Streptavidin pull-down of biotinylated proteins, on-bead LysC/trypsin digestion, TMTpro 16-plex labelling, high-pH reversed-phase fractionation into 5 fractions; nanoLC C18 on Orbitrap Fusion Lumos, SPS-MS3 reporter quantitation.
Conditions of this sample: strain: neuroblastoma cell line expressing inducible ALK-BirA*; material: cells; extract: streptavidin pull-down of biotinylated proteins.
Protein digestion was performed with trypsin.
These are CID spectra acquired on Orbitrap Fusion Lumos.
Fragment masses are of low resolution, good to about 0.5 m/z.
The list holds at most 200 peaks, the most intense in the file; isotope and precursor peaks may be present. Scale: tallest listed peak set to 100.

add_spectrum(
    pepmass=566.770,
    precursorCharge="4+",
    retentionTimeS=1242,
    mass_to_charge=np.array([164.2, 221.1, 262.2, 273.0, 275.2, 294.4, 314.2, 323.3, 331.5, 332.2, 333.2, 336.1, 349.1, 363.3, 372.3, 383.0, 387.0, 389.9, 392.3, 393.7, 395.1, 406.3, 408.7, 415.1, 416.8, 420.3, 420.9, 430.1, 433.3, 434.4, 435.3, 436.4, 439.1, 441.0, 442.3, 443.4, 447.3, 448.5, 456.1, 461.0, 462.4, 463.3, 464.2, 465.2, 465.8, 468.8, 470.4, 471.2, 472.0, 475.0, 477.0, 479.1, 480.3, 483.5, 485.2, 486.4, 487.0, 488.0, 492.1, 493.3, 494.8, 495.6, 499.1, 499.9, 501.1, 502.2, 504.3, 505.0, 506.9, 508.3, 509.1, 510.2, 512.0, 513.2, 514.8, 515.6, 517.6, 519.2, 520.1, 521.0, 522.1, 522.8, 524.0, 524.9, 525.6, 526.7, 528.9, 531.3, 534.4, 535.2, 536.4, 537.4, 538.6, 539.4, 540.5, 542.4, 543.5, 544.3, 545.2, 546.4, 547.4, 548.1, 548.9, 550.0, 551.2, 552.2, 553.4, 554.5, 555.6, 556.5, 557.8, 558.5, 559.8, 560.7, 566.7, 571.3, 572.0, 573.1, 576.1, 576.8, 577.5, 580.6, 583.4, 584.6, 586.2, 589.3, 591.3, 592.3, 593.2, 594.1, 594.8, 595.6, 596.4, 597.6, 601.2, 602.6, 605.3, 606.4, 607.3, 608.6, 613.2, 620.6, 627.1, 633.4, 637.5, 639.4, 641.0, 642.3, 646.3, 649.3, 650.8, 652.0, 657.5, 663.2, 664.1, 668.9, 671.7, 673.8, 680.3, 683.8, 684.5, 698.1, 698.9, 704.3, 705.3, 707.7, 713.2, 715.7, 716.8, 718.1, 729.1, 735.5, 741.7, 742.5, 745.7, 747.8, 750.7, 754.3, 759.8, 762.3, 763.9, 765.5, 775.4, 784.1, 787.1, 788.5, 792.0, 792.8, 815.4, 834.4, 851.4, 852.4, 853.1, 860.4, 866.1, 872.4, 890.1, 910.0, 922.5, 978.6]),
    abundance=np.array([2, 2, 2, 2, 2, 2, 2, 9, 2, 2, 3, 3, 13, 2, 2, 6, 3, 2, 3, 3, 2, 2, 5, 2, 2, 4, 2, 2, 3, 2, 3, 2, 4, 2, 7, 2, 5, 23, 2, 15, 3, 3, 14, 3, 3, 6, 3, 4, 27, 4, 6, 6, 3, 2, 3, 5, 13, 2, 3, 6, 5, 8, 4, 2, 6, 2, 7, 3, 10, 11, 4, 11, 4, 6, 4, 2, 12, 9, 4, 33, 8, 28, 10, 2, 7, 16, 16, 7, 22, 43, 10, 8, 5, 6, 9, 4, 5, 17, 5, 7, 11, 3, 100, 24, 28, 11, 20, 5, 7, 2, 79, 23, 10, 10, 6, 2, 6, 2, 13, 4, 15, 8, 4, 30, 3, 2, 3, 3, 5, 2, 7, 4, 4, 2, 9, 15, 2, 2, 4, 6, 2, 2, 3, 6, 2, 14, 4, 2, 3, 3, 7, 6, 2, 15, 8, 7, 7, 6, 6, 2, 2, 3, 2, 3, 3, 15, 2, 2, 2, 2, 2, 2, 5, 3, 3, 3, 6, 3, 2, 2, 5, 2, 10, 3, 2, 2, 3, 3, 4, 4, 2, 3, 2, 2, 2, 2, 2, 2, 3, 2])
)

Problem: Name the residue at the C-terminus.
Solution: Arginine, R.

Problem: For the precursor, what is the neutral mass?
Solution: 2263.051 Da, obtained as 4 × (m/z − 1.00728).

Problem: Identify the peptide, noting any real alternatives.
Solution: [TMTpro]-HSWSHHHEASTQADSSR
ID confidence: strong

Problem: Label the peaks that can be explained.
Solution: 349.1: y3 | 442.3: b1 | 443.4: b1 M+1 | 464.2: y4 | 465.2: y4 M+1 | 535.2: y5 | 536.4: y5 M+1 | 577.5: b12(3+) | 601.2: b13(3+) | 663.2: y6 | 664.1: y6 M+1 | 775.4: y14(2+)

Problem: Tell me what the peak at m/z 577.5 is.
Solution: Ion: b12(3+). m/z: 577.5. Corresponds to the first 12 residues (HSWSHHHEASTQ), charge 3+.

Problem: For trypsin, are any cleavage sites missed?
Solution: The peptide contains none.